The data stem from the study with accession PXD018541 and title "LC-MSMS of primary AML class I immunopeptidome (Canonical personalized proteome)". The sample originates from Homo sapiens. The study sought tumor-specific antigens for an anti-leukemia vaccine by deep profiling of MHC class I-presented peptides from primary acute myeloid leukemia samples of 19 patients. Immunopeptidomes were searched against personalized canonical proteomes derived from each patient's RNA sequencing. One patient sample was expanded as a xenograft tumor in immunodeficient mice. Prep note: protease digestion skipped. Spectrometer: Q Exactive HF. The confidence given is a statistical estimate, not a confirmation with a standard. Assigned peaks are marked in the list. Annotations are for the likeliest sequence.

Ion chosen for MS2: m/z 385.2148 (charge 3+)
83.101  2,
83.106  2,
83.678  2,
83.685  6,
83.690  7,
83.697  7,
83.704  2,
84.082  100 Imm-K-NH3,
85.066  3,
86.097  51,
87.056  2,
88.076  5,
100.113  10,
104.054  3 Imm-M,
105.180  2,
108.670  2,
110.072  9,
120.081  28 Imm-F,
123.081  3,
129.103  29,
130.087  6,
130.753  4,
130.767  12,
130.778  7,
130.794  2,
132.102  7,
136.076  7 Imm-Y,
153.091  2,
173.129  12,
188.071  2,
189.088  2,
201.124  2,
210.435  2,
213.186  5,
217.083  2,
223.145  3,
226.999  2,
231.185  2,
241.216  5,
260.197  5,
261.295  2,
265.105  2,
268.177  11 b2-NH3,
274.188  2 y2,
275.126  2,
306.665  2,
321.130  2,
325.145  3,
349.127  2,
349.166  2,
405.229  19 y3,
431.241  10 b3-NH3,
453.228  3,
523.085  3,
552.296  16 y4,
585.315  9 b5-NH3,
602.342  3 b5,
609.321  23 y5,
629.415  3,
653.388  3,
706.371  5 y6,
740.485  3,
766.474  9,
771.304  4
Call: KRYPGFMRV
How sure: 99%
Not ruled out: n/a
Formula: C53H84N16O11S | Calculated mass: 1152.6226 Da | Precursor mass error: -0.0 ppm | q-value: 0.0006 | Species: Homo sapiens | Order taken from the database: K1-Y3, R8-V9